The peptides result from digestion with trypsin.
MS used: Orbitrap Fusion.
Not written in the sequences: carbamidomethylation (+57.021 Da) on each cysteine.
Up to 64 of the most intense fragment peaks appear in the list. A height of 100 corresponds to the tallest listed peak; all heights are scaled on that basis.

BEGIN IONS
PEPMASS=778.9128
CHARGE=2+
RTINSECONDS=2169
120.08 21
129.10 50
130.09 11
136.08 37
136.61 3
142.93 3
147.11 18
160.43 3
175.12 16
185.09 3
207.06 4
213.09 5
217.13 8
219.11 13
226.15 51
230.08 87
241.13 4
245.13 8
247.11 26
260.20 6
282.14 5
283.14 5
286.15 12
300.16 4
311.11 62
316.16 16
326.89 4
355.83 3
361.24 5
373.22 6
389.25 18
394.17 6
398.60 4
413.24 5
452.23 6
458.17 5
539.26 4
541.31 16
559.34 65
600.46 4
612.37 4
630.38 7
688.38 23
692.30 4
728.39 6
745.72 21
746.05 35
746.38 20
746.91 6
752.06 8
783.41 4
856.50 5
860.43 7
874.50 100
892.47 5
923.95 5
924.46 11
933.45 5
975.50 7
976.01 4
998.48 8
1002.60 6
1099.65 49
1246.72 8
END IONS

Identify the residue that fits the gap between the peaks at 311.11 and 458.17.
The observed gap, 147.06, agrees with the residue mass of phenylalanine (F), 147.07.

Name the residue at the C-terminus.
K = lysine.

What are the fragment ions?
147.11: y1 +K; 260.20: y2 +L; 361.24: y3 +T; 559.34: y5 +PT; 630.38: y6 +A; 874.50: y8 +PF; 1002.60: y9 +K; 1099.65: y10 +P; 1246.72: y11 +F; 311.11: b2 +YM[Oxidation]; 458.17: b3 +F; 998.48: b8; 129.10: y1-H2O; 130.09: y1-NH3; 612.37: y6-H2O; 688.38: y12-H2O++; 247.11: b2-CH4SO; 394.17: b3-CH4SO; 746.91: parent-CH4SO++; 217.13: int FP-CO; 219.11: int FA; 226.15: int PK; 245.13: int FP; 282.14: int PTT-H2O; 300.16: int PTT; 316.16: int PFA; 373.22: int FPK; 413.24: int PTTL; 541.31: int PKPFA; 120.08: F immonium; 136.08: Y immonium

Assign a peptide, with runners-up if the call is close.
1. YM[Oxidation]FPKPFAPTTLK (99%)

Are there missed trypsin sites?
Missed sites: 0.

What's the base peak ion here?
m/z 874.50 is assigned as y8, that is, the last 8 residues (PFAPTTLK), charge 1+.

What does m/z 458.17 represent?
The annotation at m/z 458.17 is b3, which stands for the first 3 residues (YMF), charge 1+.